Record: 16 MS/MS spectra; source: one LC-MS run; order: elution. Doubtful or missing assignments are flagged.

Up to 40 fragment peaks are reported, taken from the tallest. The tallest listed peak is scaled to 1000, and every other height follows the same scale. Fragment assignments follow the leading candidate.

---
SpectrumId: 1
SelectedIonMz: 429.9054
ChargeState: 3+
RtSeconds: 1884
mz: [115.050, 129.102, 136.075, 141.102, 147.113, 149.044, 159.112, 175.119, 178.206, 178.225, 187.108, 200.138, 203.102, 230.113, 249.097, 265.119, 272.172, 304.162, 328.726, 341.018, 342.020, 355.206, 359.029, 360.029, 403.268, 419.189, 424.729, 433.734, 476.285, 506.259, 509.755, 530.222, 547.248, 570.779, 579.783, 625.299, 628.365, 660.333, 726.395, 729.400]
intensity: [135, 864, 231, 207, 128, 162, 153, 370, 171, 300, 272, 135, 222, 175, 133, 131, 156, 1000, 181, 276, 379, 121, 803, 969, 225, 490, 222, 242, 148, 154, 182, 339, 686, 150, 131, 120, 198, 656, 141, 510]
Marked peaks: [(175.119, "y1 +R"), (304.162, "y2 +E"), (419.189, "y3 +D"), (547.248, "y4 +Q"), (660.333, "y5 +L"), (530.222, "y4-NH3"), (265.119, "y4-H2O²⁺")]
First choice: KSVAK[GG]LQDER
ID confidence: highly likely
Formula: C53H94N18O19 | Precursor error: +0.1 ppm | Measured neutral mass: 1286.694 Da | Order not shown by the fragments: K1-K5

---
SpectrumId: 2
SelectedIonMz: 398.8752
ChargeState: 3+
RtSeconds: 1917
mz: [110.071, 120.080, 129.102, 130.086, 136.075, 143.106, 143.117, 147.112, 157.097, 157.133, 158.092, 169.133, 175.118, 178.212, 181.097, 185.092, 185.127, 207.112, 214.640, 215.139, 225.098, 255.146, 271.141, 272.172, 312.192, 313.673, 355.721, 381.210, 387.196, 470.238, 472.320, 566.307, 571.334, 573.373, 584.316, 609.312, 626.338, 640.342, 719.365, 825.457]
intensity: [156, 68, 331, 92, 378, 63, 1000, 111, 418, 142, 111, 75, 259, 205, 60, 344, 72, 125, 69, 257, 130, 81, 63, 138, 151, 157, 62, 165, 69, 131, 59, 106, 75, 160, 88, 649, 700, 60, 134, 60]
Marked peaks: [(147.112, "y1 +K"), (719.365, "y5"), (185.127, "b2 +LA"), (129.102, "y1-H2O"), (130.086, "y1-NH3"), (157.133, "a2"), (136.075, "imm Y")]
First choice: LAYQTDNK[GG]K
ID confidence: highly likely
Formula: C51H83N15O18 | Precursor error: -0.2 ppm | Protein match: Tetratricopeptide repeat protein 19, mitochondrial (TTC19, Q6DKK2) | Measured neutral mass: 1193.604 Da | Order not shown by the fragments: L1-A2, Y3-Q4, T5-K8

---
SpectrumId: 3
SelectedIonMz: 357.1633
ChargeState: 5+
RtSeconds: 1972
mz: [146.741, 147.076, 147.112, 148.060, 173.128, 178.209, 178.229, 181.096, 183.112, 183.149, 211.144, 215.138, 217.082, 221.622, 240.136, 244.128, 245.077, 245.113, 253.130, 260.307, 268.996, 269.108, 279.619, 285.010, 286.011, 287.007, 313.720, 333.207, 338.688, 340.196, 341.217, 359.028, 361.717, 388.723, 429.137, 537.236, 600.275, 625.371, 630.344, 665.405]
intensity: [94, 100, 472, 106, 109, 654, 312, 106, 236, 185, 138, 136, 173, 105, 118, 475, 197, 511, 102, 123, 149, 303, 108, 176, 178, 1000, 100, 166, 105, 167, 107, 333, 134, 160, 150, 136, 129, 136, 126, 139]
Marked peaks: [(147.112, "y1 +K"), (625.371, "y4 +K[GG]HV"), (361.717, "y5²⁺ +P"), (269.108, "b2 +MH"), (429.137, "b3 +C[Carbamidomethyl]")]
First choice: MHC[Carbamidomethyl]C[Carbamidomethyl]DEVQPK[GG]HVK
ID confidence: highly likely
Formula: C72H116N24O23S3 | Precursor error: -0.3 ppm | Protein match: DNA replication licensing factor MCM6 (MCM6, Q14566) | Measured neutral mass: 1780.780 Da | Order not shown by the fragments: M1-H2, C4-Q8, K10-V12

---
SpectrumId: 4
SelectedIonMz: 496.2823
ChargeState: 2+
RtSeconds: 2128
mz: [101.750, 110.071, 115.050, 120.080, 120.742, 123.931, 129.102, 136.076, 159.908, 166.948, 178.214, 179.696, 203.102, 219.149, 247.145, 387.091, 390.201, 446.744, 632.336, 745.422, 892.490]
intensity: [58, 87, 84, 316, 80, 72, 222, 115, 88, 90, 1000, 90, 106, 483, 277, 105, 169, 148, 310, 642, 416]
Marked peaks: [(390.201, "y3 +NEK"), (632.336, "y4 +K[GG]"), (745.422, "y5 +L"), (892.490, "y6 +F"), (446.744, "y6²⁺"), (247.145, "b2 +VF"), (129.102, "y1-H2O"), (219.149, "a2"), (120.080, "imm F")]
First choice: VFLK[GG]NEK
ID confidence: almost certain
Formula: C45H74N12O13 | Precursor error: +0.2 ppm | Protein match: Inorganic pyrophosphatase (PPA1, Q15181) | Measured neutral mass: 990.550 Da | Order not shown by the fragments: N5-K7

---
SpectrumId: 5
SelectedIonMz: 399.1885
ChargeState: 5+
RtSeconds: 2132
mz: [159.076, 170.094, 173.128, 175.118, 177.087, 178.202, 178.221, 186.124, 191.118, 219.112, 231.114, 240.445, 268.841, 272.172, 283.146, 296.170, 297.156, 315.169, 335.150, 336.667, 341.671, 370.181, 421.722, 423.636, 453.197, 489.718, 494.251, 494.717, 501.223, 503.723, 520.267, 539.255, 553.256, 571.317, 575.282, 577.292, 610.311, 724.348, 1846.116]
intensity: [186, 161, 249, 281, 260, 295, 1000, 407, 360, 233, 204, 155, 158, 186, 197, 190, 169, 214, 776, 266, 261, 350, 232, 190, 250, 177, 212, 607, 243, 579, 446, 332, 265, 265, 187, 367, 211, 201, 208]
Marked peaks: [(175.118, "y1 +R"), (335.150, "y2 +C[Carbamidomethyl]"), (577.292, "y3 +K[GG]"), (724.348, "y4 +F"), (186.124, "b2 +GK"), (240.445, "b7³⁺"), (453.197, "b9²⁺ +EG"), (503.723, "b10²⁺ +T"), (553.256, "b11²⁺ +V"), (494.717, "b10-H2O²⁺")]
First choice: GKHDGSHEGTVYFK[GG]C[Carbamidomethyl]R
ID confidence: almost certain
Formula: C84H126N28O27S | Precursor error: -0.3 ppm | Protein match: Tubulin-specific chaperone E (TBCE, Q15813) | Measured neutral mass: 1990.906 Da | Order not shown by the fragments: G1-K2, H3-H7, E8-G9

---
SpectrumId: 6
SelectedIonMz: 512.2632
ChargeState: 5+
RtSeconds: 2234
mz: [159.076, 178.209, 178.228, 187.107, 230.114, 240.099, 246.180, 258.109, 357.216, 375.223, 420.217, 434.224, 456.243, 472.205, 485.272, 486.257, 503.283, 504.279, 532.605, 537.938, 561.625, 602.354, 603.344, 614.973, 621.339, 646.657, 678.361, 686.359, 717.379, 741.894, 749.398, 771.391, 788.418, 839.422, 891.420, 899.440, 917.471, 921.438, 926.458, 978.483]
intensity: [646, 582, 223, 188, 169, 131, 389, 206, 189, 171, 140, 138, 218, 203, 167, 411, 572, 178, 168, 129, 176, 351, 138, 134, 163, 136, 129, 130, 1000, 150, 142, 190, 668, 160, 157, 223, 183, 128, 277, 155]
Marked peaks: [(246.180, "y2 +VK"), (375.223, "y3 +E"), (503.283, "y4 +Q"), (602.354, "y5 +V"), (717.379, "y6 +D"), (788.418, "y7 +A"), (917.471, "y8 +E"), (159.076, "b2 +SA"), (230.114, "b3 +A"), (771.391, "b8"), (978.483, "b17²⁺"), (357.216, "y3-H2O"), (485.272, "y4-H2O"), (486.257, "y4-NH3"), (899.440, "y8-H2O"), (240.099, "int(EQ-H2O)"), (258.109, "int(EQ)"), (456.243, "int(VQEV)"), (472.205, "int(DVQE)")]
First choice: SAAAVKNEK[GG]EQKNQEADVQEVK
ID confidence: about even
Other contenders: SAAAVKNEKEQK[GG]NQEADVQEVK (less likely); SAAAVK[GG]NEKEQKNQEADVQEVK (less likely)
Too few site-determining ions to place the modification firmly.
Protein match: E3 ubiquitin-protein ligase RNF213 (RNF213, Q63HN8) | Measured neutral mass: 2556.280 Da

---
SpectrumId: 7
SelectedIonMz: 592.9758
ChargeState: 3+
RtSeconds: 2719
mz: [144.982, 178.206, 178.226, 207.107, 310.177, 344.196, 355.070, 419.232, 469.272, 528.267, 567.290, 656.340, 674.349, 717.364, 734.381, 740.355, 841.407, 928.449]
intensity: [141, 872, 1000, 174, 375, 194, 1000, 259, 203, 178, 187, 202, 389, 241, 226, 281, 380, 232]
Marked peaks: [(310.177, "y2 +YK"), (740.355, "y6"), (841.407, "y7 +T"), (717.364, "y12²⁺"), (344.196, "b2 +TK[GG]"), (419.232, "b6²⁺"), (734.381, "b12²⁺")]
First choice: TK[GG]HKLDVTSVEDYK
ID confidence: highly likely
Other contenders: TKHK[GG]LDVTSVEDYK (less likely)
Too few site-determining ions to place the modification firmly.
Formula: C77H125N21O27 | Precursor error: +0.1 ppm | Protein match: T-complex protein 1 subunit epsilon (CCT5, P48643) | Measured neutral mass: 1775.906 Da | Order not shown by the fragments: T1-K2, H3-D6, S9-D12, Y13-K14

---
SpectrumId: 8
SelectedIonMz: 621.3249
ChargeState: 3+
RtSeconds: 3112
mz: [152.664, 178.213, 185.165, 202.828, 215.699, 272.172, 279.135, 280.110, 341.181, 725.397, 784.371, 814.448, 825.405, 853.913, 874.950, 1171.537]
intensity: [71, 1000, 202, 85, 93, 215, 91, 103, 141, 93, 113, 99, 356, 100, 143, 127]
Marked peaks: [(784.371, "y6"), (1171.537, "y11"), (825.405, "y14²⁺ +K[GG]VH"), (874.950, "y15²⁺ +V"), (185.165, "a2")]
First choice: LVK[GG]VHGGTTADMIYSR
ID confidence: highly likely
Formula: C80H132N24O25S | Precursor error: +0.7 ppm | Protein match: E3 ubiquitin-protein ligase RNF213 (RNF213, Q63HN8) | Measured neutral mass: 1860.953 Da | Order not shown by the fragments: K3-H5, G6-A10, D11-R16

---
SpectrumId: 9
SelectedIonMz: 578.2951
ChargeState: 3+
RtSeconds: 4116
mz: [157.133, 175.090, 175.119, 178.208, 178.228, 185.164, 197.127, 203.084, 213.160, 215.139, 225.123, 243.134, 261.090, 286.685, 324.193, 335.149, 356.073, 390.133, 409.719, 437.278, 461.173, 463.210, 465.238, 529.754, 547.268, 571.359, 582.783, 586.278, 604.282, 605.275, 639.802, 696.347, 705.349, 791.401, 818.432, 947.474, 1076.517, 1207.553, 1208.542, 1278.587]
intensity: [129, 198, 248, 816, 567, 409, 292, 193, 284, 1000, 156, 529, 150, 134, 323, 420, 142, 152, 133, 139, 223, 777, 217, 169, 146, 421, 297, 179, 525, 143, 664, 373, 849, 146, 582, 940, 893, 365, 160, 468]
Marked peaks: [(175.119, "y1 +R"), (335.149, "y2 +C[Carbamidomethyl]"), (463.210, "y3 +Q"), (705.349, "y4 +K[GG]"), (818.432, "y5 +L"), (409.719, "y5²⁺"), (947.474, "y6 +E"), (1076.517, "y7 +E"), (1207.553, "y8 +M"), (604.282, "y8²⁺"), (1278.587, "y9 +A"), (639.802, "y9²⁺"), (696.347, "y10²⁺ +I"), (243.134, "b2 +EL"), (465.238, "y6-H2O²⁺"), (529.754, "y7-H2O²⁺"), (225.123, "b2-H2O"), (324.193, "b3-H2O"), (437.278, "b4-H2O"), (215.139, "a2"), (175.090, "int(AM-CO)"), (185.164, "int(LV-CO)"), (203.084, "int(AM)"), (213.160, "int(LV)"), (261.090, "int(ME)"), (390.133, "int(MEE)"), (461.173, "int(AMEE)")]
First choice: ELVIAMEELK[GG]QC[Carbamidomethyl]R
ID confidence: almost certain
Formula: C72H125N21O24S2 | Precursor error: -0.8 ppm | Protein match: Exocyst complex component 6B (EXOC6B, Q9Y2D4) | Measured neutral mass: 1731.863 Da | Order not shown by the fragments: E1-L2

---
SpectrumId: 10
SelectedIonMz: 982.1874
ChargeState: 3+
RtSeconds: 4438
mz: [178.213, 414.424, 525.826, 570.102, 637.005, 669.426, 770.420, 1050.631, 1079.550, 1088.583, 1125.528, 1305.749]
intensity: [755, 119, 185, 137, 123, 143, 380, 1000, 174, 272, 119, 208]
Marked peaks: [(669.426, "y6"), (1050.631, "y11"), (525.826, "y11²⁺"), (1305.749, "y14 +PGT"), (770.420, "b8"), (1079.550, "y25-NH3²⁺")]
First choice: LK[GG]GSGGGVPGGSETGGLGGPGTPGGGLPQLALK
ID confidence: about even
Measured neutral mass: 2943.540 Da

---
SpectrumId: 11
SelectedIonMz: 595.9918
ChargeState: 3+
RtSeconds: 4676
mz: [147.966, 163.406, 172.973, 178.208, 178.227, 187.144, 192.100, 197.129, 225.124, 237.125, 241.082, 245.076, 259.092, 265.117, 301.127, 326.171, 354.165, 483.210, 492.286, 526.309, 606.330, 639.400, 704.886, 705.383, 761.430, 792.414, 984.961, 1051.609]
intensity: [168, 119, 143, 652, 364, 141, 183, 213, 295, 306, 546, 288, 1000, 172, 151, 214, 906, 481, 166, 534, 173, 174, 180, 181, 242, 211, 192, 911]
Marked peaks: [(639.400, "y4"), (1051.609, "y8"), (526.309, "y8²⁺"), (704.886, "y11²⁺ +DEL"), (761.430, "y12²⁺ +L"), (265.117, "b2 +YT"), (237.125, "a2"), (705.383, "y11²⁺ M+1")]
First choice: YTLDELPAMLHK[GG]LK
ID confidence: more likely than not
Other contenders: YTLDELPAMLHKLK[GG] (less likely)
Too few site-determining ions to place the modification firmly.
Protein match: Lysine-specific demethylase 5C (KDM5C, P41229) | Measured neutral mass: 1784.954 Da

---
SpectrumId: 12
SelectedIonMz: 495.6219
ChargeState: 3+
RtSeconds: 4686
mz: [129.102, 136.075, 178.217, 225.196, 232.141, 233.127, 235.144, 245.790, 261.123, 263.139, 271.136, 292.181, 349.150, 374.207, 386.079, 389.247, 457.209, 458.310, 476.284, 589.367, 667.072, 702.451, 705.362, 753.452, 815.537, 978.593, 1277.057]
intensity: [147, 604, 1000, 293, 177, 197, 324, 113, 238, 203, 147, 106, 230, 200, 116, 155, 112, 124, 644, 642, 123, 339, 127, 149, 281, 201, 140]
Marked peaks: [(389.247, "y2 +K[GG]K"), (476.284, "y3 +S"), (589.367, "y4 +I"), (702.451, "y5 +L"), (815.537, "y6 +L"), (978.593, "y7 +Y"), (263.139, "b2 +VY"), (129.102, "y1-H2O"), (235.144, "a2"), (233.127, "int(PY-CO)"), (261.123, "int(PY)"), (374.207, "int(PYL)"), (136.075, "imm Y")]
First choice: VYFPYLLISK[GG]K
ID confidence: almost certain
Formula: C74H113N15O17 | Precursor error: -0.0 ppm | Protein match: DNA polymerase delta catalytic subunit (POLD1, P28340) | Measured neutral mass: 1483.844 Da | Order not shown by the fragments: V1-Y2, F3-P4, K10-K11

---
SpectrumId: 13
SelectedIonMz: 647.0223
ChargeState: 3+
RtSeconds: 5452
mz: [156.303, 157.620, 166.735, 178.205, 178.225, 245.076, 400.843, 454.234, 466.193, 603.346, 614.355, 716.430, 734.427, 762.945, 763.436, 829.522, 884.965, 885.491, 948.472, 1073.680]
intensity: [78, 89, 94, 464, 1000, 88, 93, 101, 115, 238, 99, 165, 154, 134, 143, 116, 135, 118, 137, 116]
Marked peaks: [(603.346, "y5"), (716.430, "y6 +I"), (829.522, "y7 +L"), (734.427, "y12²⁺"), (762.945, "y13²⁺ +G"), (884.965, "y15²⁺ +DE")]
First choice: GIDEGPEGLK[GG]LISDIIR
ID confidence: highly likely
Formula: C84H143N23O29 | Precursor error: +1.5 ppm | Protein match: Glycerol-3-phosphate dehydrogenase 1-like protein (GPD1L, Q8N335) | Measured neutral mass: 1938.045 Da | Order not shown by the fragments: G1-I2, D3-E4, P6-K10, S13-R17

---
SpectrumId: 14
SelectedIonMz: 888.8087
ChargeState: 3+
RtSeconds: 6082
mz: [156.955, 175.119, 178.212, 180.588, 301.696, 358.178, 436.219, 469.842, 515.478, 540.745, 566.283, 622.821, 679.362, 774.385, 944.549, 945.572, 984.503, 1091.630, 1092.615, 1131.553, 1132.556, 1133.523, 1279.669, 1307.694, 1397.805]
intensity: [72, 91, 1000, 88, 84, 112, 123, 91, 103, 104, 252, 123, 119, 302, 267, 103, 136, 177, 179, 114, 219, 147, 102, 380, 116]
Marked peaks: [(175.119, "y1 +R"), (944.549, "y7"), (1091.630, "y8 +F"), (1307.694, "y10 +SE"), (774.385, "b6"), (436.219, "b7²⁺ +P"), (984.503, "b8 +L"), (1131.553, "b9 +M[Oxidation]"), (566.283, "b9²⁺"), (622.821, "b10²⁺ +L"), (679.362, "b11²⁺ +L"), (358.178, "int(PLM[Oxidation])")]
First choice: RVM[Oxidation]EELPLM[Oxidation]LLSEFSLVDK[GG]LR
ID confidence: highly likely
Formula: C117H198N30O36S2 | Precursor error: +0.6 ppm | Protein match: E3 ubiquitin-protein ligase RNF213 (RNF213, Q63HN8) | Measured neutral mass: 2663.404 Da | Order not shown by the fragments: R1-L6, S12-E13, S15-L20

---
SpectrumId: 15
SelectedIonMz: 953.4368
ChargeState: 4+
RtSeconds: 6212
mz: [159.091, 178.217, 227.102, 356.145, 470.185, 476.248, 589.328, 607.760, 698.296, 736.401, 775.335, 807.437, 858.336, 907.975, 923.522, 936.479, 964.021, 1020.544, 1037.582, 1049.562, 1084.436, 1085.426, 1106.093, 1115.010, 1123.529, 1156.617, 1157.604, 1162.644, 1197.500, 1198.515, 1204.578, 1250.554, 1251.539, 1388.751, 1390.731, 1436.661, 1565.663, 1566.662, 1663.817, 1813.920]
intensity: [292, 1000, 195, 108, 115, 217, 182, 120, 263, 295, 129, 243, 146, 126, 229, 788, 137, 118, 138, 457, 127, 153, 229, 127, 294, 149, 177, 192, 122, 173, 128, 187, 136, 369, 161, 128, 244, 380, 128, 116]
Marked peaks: [(476.248, "y4"), (589.328, "y5 +L"), (736.401, "y6 +F"), (807.437, "y7 +A"), (936.479, "y8 +E"), (1049.562, "y9 +I"), (1162.644, "y10 +L"), (1388.751, "y12 +PE"), (1663.817, "y14 +DC[Carbamidomethyl]"), (1123.529, "y19²⁺"), (1250.554, "b10"), (1565.663, "b12 +WE"), (1115.010, "y19-NH3²⁺"), (1251.539, "b20-H2O²⁺"), (227.102, "int(EP)"), (356.145, "int(EPE)"), (470.185, "int(PEEN)"), (698.296, "int(PEENLD)"), (159.091, "imm W"), (1566.662, "b12 M+1")]
First choice: WK[GG]GFTDADNTWEPEENLDC[Carbamidomethyl]PELIEAFLNSQK
ID confidence: highly likely
Formula: C168H244N42O58S | Precursor error: +0.7 ppm | Protein match: Chromobox protein homolog 3 (CBX3, Q13185) | Measured neutral mass: 3809.718 Da | Order not shown by the fragments: W1-T10, W11-E12, P13-L17, D18-C19, P20-E21, N28-K31

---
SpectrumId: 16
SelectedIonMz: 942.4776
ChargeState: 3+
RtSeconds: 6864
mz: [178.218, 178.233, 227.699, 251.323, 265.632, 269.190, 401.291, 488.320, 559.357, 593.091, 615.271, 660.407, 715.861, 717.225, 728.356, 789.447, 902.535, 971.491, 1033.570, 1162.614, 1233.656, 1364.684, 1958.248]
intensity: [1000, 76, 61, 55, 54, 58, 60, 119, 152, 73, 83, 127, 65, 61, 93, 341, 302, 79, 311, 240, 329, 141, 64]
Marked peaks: [(401.291, "y3 +ILR"), (488.320, "y4 +S"), (559.357, "y5 +A"), (660.407, "y6 +T"), (789.447, "y7 +E"), (902.535, "y8 +L"), (1033.570, "y9 +M"), (1162.614, "y10 +E"), (1233.656, "y11 +A"), (1364.684, "y12 +M"), (615.271, "b7"), (728.356, "b8 +L")]
First choice: VGAGDSQLK[GG]GVSTFMAEMLETASILR
ID confidence: highly likely
Formula: C120H201N33O41S2 | Precursor error: +0.4 ppm | Protein match: DNA mismatch repair protein Msh2 (MSH2, P43246) | Measured neutral mass: 2824.411 Da | Order not shown by the fragments: V1-Q7, K9-F14, I24-R26

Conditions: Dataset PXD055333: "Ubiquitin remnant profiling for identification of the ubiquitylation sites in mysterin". The biological material was derived from Homo sapiens. Experimental condition: strain: HEK293T; material: cells; genotype: mysterin wild type overexpression; extract: K-ε-GG ubiquitin remnant peptide enrichment. The protease used was trypsin. Instrument: Orbitrap Fusion Lumos, HCD.